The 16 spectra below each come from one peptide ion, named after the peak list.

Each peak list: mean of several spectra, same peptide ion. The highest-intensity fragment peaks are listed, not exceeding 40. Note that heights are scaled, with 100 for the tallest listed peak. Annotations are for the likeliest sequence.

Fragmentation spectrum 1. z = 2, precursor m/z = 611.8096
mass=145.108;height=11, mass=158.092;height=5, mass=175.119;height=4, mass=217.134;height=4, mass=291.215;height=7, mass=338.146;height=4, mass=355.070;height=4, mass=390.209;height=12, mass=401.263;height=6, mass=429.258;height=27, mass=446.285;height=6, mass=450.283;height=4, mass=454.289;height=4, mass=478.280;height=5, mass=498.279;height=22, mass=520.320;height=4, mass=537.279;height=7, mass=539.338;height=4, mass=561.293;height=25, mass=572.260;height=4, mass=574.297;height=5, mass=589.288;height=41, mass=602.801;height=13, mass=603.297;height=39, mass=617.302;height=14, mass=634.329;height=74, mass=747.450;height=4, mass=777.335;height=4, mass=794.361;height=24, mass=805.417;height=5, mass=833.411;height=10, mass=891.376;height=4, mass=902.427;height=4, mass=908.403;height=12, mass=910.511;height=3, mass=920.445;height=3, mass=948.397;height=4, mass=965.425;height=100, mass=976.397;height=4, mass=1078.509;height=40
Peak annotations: 175.119 y1; 390.209 y3; 537.279 y4; 634.329 y5; 794.361 y6; 908.403 y7; 965.425 y8; 429.258 b3; 589.288 b4; 833.411 b6; 920.445 b7; 158.092 y1-NH3; 617.302 y5-NH3; 777.335 y6-NH3; 891.376 y7-NH3; 948.397 y8-NH3; 572.260 b4-NH3; 902.427 b7-H2O; 401.263 a3; 561.293 a4; 805.417 a6; 602.801 p-H2O++; 603.297 p-NH3++; 145.108 whole tag
Interpretation: [+144.1021]-IGNC[+57.0215]PFSQR (confident, 99%)
Modifications: an iTRAQ 4-plex tag on the N-terminus and carbamidomethylation on C4
Formula: C49[13C]3H83N16[15N]O15S
Monoisotopic mass: 1221.6046 Da
Share of listed intensity explained: 78%
Order not shown by the fragments: none

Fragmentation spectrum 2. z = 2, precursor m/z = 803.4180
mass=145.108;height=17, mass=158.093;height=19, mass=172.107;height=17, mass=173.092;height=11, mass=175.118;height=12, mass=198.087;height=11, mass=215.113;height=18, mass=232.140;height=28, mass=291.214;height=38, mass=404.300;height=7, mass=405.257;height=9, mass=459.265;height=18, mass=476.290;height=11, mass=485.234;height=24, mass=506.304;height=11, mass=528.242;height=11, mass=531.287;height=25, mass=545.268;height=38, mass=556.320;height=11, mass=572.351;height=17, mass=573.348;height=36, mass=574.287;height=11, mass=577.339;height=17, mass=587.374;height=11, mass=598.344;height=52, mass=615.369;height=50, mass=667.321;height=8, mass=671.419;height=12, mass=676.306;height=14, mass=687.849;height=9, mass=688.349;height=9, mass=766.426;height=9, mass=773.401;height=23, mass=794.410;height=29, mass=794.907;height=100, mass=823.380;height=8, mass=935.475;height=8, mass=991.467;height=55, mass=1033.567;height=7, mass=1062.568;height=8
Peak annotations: 175.118 y1; 232.140 y2; 545.268 y5; 676.306 y6; 823.380 y7; 991.467 y9; 574.287 y10++; 459.265 b3; 615.369 b4; 531.287 b8++; 687.849 b11++; 158.093 y1-NH3; 215.113 y2-NH3; 528.242 y5-NH3; 598.344 b4-NH3; 766.426 b6-NH3; 587.374 a4; 794.410 p-H2O++; 794.907 p-NH3++; 145.108 whole tag; 688.349 b11++ isotope
Interpretation: [+144.1021]-LSNRPAFMPSEGR (confident, 99%)
Modifications: an iTRAQ 4-plex tag on the N-terminus
Formula: C66[13C]3H112N21[15N]O20S
Monoisotopic mass: 1604.8215 Da
Share of listed intensity explained: 65%
Order not shown by the fragments: L1-N3, P5-A6, P9-E11

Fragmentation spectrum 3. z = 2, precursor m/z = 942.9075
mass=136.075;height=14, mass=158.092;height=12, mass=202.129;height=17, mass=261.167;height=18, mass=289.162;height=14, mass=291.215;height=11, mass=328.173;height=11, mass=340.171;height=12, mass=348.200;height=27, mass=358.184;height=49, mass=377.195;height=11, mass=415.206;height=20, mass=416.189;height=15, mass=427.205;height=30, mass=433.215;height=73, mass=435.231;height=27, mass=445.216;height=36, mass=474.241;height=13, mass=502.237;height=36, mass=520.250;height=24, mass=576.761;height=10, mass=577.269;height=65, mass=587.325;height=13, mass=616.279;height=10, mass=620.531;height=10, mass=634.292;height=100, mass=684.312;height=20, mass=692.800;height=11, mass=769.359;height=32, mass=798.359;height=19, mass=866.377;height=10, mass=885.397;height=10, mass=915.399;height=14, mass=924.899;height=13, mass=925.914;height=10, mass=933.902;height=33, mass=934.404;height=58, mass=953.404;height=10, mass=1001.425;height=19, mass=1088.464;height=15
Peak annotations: 433.215 y5; 1001.425 y11; 1088.464 y12; 202.129 b1; 289.162 b2; 520.250 b5; 577.269 b6; 634.292 b7; 158.092 y1-NH3; 415.206 y5-H2O; 416.189 y5-NH3; 358.184 b3-H2O; 445.216 b4-H2O; 502.237 b5-H2O; 616.279 b7-H2O; 866.377 b9-H2O; 953.404 b10-H2O; 261.167 a2; 348.200 a3; 933.902 p-H2O++; 934.404 p-NH3++; 136.075 immonium Y
Interpretation: [+144.1021]-GSSSGGGYSSGSSSYGSGGR (probable, 90%)
Modifications: an iTRAQ 4-plex tag on the N-terminus
Formula: C71[13C]3H113N24[15N]O33
Monoisotopic mass: 1883.8004 Da
Share of listed intensity explained: 71%
Order not shown by the fragments: S3-G5, S10-Y15, G16-R20

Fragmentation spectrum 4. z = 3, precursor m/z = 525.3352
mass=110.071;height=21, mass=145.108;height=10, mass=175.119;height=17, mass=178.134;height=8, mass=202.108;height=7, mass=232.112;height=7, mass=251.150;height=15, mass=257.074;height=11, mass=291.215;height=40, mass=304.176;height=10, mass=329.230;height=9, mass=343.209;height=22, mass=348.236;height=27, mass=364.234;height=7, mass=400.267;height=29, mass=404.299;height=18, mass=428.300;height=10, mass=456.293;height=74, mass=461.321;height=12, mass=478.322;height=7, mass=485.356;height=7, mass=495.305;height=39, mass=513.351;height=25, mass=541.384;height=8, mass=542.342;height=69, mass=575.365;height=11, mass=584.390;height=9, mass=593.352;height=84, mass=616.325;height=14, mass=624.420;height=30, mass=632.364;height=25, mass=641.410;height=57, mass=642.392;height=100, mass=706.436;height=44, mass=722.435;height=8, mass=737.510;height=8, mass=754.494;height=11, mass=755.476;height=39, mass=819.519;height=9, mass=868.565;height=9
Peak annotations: 175.119 y1; 343.209 y3; 456.293 y4; 593.352 y5; 706.436 y6; 819.519 y7; 329.230 b2; 400.267 b3; 513.351 b4; 642.392 b5; 755.476 b6; 868.565 b7; 485.356 a4; 251.150 internal LH; 364.234 internal ILH; 110.071 immonium H; 145.108 whole tag
Interpretation: [+144.1021]-LAALELILHLAPR (confident, 99%)
Modifications: an iTRAQ 4-plex tag on the N-terminus
Formula: C71[13C]3H128N19[15N]O17
Monoisotopic mass: 1572.9837 Da
Share of listed intensity explained: 54%
Order not shown by the fragments: L1-A2, A11-P12

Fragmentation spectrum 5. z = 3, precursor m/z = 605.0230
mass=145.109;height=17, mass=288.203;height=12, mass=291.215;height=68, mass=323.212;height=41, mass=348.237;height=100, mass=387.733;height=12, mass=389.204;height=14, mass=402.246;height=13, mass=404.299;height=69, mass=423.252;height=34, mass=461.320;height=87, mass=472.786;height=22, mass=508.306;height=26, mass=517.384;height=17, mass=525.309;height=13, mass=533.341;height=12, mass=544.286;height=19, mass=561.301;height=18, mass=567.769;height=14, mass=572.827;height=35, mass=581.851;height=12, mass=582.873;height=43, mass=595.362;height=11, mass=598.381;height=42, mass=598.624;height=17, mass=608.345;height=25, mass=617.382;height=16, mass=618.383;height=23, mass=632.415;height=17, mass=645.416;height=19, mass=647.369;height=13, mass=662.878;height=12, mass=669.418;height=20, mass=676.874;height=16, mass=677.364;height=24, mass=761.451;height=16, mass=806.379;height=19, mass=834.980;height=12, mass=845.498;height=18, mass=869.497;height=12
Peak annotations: 291.215 y1; 348.237 y2; 461.320 y3; 598.381 y4; 669.418 y5; 869.497 y7; 645.416 b3; 323.212 b3++; 387.733 b4++; 845.498 b5; 423.252 b5++; 472.786 b6++; 508.306 b7++; 572.827 b8++; 608.345 b9++; 676.874 b10++; 145.109 whole tag
Interpretation: [+144.1021]-K[+144.1021]LDEAVAEAHLGK[+144.1021] (confident, 99%)
Modifications: an iTRAQ 4-plex tag on the N-terminus, an iTRAQ 4-plex tag on K1 and an iTRAQ 4-plex tag on K13
Formula: C72[13C]9H137N20[15N]3O23
Monoisotopic mass: 1812.0471 Da
Share of listed intensity explained: 58%
Order not shown by the fragments: K1-D3

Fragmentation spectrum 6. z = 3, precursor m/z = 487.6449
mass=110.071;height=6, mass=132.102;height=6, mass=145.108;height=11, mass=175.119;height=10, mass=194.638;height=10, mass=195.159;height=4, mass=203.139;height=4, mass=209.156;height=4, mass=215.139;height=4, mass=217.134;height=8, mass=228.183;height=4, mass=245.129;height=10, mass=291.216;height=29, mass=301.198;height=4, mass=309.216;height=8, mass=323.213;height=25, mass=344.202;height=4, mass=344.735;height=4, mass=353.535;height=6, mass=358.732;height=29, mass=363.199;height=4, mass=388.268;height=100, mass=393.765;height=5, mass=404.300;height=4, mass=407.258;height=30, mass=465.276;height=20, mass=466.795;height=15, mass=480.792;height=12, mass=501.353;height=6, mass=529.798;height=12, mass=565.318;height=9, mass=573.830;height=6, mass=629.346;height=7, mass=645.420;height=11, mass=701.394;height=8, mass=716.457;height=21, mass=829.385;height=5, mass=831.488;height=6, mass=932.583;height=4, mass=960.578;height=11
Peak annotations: 291.216 y1; 388.268 y2; 194.638 y2++; 501.353 y3; 209.156 b1++; 645.420 b3; 323.213 b3++; 716.457 b4; 358.732 b4++; 407.258 b5++; 960.578 b6; 480.792 b6++; 932.583 a6; 217.134 internal PF-CO; 245.129 internal PF; 145.108 whole tag
Interpretation: [+144.1021]-K[+144.1021]VEAPFIPK[+144.1021] (confident, 99%)
Modifications: an iTRAQ 4-plex tag on the N-terminus, an iTRAQ 4-plex tag on K1 and an iTRAQ 4-plex tag on K9
Formula: C62[13C]9H117N14[15N]3O15
Monoisotopic mass: 1459.9128 Da
Share of listed intensity explained: 66%
Order not shown by the fragments: V2-E3

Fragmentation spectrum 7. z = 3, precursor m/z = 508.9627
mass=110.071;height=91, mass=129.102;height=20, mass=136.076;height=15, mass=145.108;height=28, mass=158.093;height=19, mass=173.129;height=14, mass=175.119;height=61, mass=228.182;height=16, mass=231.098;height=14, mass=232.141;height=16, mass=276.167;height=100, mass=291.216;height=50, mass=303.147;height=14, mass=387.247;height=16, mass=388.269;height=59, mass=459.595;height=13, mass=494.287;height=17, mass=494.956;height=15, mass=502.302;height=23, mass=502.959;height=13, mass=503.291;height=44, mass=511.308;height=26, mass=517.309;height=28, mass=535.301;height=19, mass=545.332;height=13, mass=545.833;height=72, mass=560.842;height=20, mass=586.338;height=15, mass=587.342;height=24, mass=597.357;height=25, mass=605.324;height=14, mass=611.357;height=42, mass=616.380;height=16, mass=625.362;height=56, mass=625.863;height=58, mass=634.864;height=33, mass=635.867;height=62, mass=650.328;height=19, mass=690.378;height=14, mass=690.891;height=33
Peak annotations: 175.119 y1; 276.167 y2; 605.324 y5; 387.247 b4++; 511.308 b6++; 560.842 b7++; 625.362 b8++; 158.093 y1-NH3; 502.302 b6-H2O++; 502.959 p-H2O+++; 503.291 p-NH3+++; 145.108 whole tag; 625.863 b8++ isotope
Interpretation: [+144.1021]-K[+144.1021]RAEFTVETR (confident, 99%)
Modifications: an iTRAQ 4-plex tag on the N-terminus and an iTRAQ 4-plex tag on K1
Formula: C61[13C]6H113N19[15N]2O19
Monoisotopic mass: 1523.8664 Da
Share of listed intensity explained: 38%
Order not shown by the fragments: K1-E4

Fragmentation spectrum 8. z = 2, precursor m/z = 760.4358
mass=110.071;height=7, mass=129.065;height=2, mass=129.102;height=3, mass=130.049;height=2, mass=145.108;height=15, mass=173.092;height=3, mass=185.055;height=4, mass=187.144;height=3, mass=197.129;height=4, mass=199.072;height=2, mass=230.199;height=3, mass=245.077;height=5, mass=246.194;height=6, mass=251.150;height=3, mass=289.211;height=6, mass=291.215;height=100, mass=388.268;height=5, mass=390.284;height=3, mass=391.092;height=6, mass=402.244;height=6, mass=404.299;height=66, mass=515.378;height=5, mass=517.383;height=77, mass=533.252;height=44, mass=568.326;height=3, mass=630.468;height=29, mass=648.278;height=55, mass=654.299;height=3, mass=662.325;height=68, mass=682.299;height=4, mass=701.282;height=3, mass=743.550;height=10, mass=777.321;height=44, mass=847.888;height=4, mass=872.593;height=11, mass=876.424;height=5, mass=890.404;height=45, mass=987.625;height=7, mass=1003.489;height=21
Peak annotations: 291.215 y1; 404.299 y2; 517.383 y3; 630.468 y4; 743.550 y5; 872.593 y6; 987.625 y7; 533.252 b3; 648.278 b4; 777.321 b5; 890.404 b6; 1003.489 b7; 230.199 a1; 245.077 internal DE; 391.092 internal C[+57.0215]DD; 145.108 whole tag
Interpretation: [+144.1021]-IC[+57.0215]DDELILIK[+144.1021] (confident, 99%)
Modifications: an iTRAQ 4-plex tag on the N-terminus, carbamidomethylation on C2 and an iTRAQ 4-plex tag on K10
Formula: C62[13C]6H118N14[15N]2O20S
Monoisotopic mass: 1518.8571 Da
Share of listed intensity explained: 78%
Order not shown by the fragments: I1-D3

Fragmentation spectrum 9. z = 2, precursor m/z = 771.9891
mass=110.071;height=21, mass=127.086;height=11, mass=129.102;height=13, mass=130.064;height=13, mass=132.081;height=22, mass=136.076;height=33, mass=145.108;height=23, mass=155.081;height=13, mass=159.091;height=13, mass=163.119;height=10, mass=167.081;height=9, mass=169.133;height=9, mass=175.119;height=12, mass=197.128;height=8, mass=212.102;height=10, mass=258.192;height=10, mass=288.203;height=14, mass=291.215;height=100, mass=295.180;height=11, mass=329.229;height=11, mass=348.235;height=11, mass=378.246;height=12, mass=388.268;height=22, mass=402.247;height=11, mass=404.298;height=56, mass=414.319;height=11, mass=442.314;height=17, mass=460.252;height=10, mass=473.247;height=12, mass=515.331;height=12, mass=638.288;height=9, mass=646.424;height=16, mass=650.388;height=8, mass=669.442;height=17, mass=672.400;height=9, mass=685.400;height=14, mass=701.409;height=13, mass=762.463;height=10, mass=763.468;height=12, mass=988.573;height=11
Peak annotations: 291.215 y1; 404.298 y2; 646.424 y4; 988.573 y7; 258.192 b1; 329.229 b2; 442.314 b3; 669.442 b5; 515.331 y3-H2O; 414.319 a3; 763.468 p-NH3++; 145.108 whole tag
Interpretation: [+144.1021]-IALLNVELELK[+144.1021] (confident, 99%)
Modifications: an iTRAQ 4-plex tag on the N-terminus and an iTRAQ 4-plex tag on K11
Formula: C66[13C]6H127N15[15N]2O19
Monoisotopic mass: 1541.9636 Da
Share of listed intensity explained: 45%
Order not shown by the fragments: V6-E7, L8-E9

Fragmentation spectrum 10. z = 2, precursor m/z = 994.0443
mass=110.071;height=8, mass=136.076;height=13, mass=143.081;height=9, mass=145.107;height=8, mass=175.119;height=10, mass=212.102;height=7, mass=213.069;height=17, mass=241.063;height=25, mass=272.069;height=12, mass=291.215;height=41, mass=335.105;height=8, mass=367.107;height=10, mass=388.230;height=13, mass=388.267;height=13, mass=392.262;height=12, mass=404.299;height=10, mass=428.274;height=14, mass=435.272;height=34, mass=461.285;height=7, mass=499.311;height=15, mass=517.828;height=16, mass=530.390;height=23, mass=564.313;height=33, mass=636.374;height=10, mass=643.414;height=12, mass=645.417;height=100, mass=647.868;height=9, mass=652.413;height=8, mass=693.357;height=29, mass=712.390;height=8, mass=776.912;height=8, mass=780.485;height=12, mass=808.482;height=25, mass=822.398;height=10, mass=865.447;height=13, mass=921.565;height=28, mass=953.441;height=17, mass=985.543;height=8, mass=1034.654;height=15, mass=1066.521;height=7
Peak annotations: 175.119 y1; 435.272 y3; 564.313 y4; 693.357 y5; 822.398 y6; 953.441 y7; 1066.521 y8; 865.447 y12++; 530.390 b2; 645.417 b3; 808.482 b4; 921.565 b5; 1034.654 b6; 517.828 b6++; 647.868 b8++; 712.390 b9++; 776.912 b10++; 780.485 a4; 388.230 internal K[+144.1021]D; 136.076 immonium Y; 145.107 whole tag
Interpretation: [+144.1021]-IK[+144.1021]DYLLMEEEFIR (confident, 99%)
Modifications: an iTRAQ 4-plex tag on the N-terminus and an iTRAQ 4-plex tag on K2
Formula: C86[13C]6H147N19[15N]2O25S
Monoisotopic mass: 1986.0740 Da
Share of listed intensity explained: 64%
Order not shown by the fragments: F11-I12

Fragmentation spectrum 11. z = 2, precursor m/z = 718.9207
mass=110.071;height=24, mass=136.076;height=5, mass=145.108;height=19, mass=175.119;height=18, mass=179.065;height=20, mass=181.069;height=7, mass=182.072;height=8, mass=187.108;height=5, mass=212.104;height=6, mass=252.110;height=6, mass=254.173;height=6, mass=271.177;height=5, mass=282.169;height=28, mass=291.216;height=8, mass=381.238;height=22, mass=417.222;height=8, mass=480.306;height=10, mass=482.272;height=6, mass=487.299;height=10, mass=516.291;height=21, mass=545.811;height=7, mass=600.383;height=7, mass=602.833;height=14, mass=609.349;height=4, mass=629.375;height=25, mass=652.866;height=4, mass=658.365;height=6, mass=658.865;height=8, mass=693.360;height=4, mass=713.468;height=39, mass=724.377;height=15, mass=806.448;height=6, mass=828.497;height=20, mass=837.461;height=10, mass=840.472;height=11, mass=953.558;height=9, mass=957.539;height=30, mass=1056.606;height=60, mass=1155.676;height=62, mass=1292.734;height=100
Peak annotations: 175.119 y1; 487.299 y4; 600.383 y5; 713.468 y6; 828.497 y7; 957.539 y8; 1056.606 y9; 1155.676 y10; 282.169 b1; 381.238 b2; 480.306 b3; 609.349 b4; 724.377 b5; 837.461 b6; 271.177 y2-NH3; 254.173 a1; 110.071 immonium H; 145.108 whole tag
Interpretation: [+144.1021]-HVVEDLIAQIR (confident, 99%)
Modifications: an iTRAQ 4-plex tag on the N-terminus
Formula: C61[13C]3H109N18[15N]O18
Monoisotopic mass: 1435.8269 Da
Share of listed intensity explained: 57%
Order not shown by the fragments: A8-I10

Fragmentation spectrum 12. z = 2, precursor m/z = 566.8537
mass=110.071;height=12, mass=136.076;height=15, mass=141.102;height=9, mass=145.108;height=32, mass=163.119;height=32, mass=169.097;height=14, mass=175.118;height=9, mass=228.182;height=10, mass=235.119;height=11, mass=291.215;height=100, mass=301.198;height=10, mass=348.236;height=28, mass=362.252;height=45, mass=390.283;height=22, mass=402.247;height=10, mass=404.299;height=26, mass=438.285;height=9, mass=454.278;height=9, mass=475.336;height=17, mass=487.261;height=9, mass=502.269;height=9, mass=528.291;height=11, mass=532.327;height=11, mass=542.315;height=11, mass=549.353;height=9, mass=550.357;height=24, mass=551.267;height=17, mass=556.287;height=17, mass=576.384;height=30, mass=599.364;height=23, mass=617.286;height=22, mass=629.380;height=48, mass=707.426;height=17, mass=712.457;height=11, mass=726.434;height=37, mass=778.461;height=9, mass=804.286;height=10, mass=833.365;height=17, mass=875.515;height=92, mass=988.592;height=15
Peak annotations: 291.215 y1; 362.252 y2; 475.336 y3; 576.384 y4; 707.426 y5; 778.461 y6; 875.515 y7; 145.108 whole tag
Interpretation: [+144.1021]-IPAMTIAK[+144.1021] (confident, 99%)
Modifications: an iTRAQ 4-plex tag on the N-terminus and an iTRAQ 4-plex tag on K8
Formula: C46[13C]6H93N11[15N]2O12S
Monoisotopic mass: 1131.6929 Da
Share of listed intensity explained: 40%
Order not shown by the fragments: none

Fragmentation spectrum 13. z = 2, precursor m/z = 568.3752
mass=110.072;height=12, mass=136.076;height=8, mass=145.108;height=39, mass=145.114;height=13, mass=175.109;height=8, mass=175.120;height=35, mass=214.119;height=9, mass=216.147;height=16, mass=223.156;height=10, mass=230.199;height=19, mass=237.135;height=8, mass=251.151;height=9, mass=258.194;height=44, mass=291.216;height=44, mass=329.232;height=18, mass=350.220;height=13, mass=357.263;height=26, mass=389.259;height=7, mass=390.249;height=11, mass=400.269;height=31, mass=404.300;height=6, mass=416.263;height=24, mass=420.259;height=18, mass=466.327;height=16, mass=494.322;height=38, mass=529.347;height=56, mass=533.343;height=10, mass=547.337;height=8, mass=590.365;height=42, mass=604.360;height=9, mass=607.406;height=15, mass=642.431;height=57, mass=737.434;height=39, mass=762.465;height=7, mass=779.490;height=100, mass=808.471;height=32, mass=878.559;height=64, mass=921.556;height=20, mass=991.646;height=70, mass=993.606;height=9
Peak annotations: 175.120 y1; 416.263 y4; 529.347 y5; 642.431 y6; 779.490 y7; 390.249 y7++; 878.559 y8; 258.194 b1; 357.263 b2; 494.322 b3; 607.406 b4; 389.259 b6++; 762.465 y7-NH3; 230.199 a1; 466.327 a3; 223.156 internal HI-CO; 237.135 internal VH; 251.151 internal HI; 350.220 internal VHI; 110.072 immonium H; 145.108 whole tag
Interpretation: [+144.1021]-LVHIIGALR (confident, 99%)
Modifications: an iTRAQ 4-plex tag on the N-terminus
Formula: C50[13C]3H94N15[15N]O11
Monoisotopic mass: 1134.7359 Da
Share of listed intensity explained: 60%
Order not shown by the fragments: A7-L8

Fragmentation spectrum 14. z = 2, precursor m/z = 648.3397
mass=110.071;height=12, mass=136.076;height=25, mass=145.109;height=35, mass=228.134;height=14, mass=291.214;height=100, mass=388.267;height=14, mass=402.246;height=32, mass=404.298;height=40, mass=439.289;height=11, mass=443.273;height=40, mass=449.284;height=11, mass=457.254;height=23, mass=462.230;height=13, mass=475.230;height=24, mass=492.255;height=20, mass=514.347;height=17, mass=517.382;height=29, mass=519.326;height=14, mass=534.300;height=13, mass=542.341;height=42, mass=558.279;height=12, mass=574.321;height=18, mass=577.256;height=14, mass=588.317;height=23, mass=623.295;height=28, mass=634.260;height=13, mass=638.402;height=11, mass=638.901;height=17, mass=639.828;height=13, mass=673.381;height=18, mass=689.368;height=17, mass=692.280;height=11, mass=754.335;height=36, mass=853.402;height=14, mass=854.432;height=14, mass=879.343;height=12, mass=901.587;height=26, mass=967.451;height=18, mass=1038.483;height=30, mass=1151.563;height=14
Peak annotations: 492.255 y4; 623.295 y5; 754.335 y6; 853.402 y7; 967.451 y8; 1038.483 y9; 443.273 b3; 542.341 b4; 673.381 b5; 475.230 y4-NH3; 514.347 a4; 639.828 p-NH3++; 136.076 immonium Y; 145.109 whole tag
Interpretation: [+144.1021]-LANVMMGPYR (confident, 99%)
Modifications: an iTRAQ 4-plex tag on the N-terminus
Formula: C54[13C]3H94N15[15N]O14S2
Monoisotopic mass: 1294.6648 Da
Share of listed intensity explained: 40%
Order not shown by the fragments: G7-R10

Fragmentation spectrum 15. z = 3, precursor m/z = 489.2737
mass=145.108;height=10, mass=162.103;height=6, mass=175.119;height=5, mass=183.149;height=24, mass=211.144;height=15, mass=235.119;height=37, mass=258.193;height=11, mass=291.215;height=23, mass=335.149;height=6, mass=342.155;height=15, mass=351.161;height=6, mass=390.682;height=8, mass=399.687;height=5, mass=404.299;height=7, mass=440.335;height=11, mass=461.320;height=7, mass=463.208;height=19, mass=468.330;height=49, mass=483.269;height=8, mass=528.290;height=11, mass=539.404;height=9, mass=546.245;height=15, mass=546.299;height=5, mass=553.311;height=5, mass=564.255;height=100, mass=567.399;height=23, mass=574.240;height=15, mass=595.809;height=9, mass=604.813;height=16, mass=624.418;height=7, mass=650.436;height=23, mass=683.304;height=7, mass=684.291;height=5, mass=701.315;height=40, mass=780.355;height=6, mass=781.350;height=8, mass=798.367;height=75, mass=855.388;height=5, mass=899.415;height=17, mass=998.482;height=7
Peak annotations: 175.119 y1; 335.149 y2; 463.208 y3; 564.255 y4; 701.315 y5; 351.161 y5++; 798.367 y6; 399.687 y6++; 899.415 y7; 998.482 y8; 604.813 y10++; 258.193 b1; 468.330 b3; 567.399 b4; 546.245 y4-H2O; 683.304 y5-H2O; 684.291 y5-NH3; 342.155 y5-H2O++; 780.355 y6-H2O; 390.682 y6-H2O++; 595.809 y10-H2O++; 650.436 b5-H2O; 440.335 a3; 539.404 a4; 483.269 p-H2O+++; 183.149 internal PL-CO; 211.144 internal PL; 235.119 internal PH; 145.108 whole tag
Interpretation: [+144.1021]-LPLVTPHTQC[+57.0215]R (confident, 99%)
Modifications: an iTRAQ 4-plex tag on the N-terminus and carbamidomethylation on C10
Formula: C61[13C]3H108N19[15N]O17S
Monoisotopic mass: 1464.7993 Da
Share of listed intensity explained: 86%
Order not shown by the fragments: P2-L3

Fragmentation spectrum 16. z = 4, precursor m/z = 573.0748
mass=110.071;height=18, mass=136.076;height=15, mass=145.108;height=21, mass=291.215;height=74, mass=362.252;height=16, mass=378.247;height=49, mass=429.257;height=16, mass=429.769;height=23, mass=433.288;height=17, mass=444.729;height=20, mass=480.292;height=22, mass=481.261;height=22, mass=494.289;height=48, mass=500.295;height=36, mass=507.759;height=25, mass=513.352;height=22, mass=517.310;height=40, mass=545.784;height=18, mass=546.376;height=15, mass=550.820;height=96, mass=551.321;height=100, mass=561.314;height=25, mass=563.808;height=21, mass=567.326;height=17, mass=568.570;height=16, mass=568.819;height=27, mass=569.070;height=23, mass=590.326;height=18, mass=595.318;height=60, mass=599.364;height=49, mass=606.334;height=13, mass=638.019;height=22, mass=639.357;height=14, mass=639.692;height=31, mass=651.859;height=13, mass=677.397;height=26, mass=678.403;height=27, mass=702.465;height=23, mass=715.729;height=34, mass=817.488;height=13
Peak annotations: 291.215 y1; 378.247 y2; 590.326 y4; 481.261 y7++; 545.784 y8++; 595.318 y9++; 651.859 y10++; 639.692 y14+++; 429.769 b5++; 494.289 b6++; 567.326 b12+++; 638.019 b14+++; 568.570 p-H2O++++; 568.819 p-NH3++++; 145.108 whole tag; 569.070 p-NH3++++ isotope
Interpretation: [+144.1021]-IDK[+144.1021]VNEIVETNRPDSK[+144.1021] (confident, 99%)
Modifications: an iTRAQ 4-plex tag on the N-terminus, an iTRAQ 4-plex tag on K3 and an iTRAQ 4-plex tag on K16
Formula: C90[13C]9H169N26[15N]3O32
Monoisotopic mass: 2288.2701 Da
Share of listed intensity explained: 41%
Order not shown by the fragments: I1-D2, K3-N5, T10-R12, P13-D14

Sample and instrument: The sample was taken from Plasmodium falciparum. Peptide fragmentation: HCD.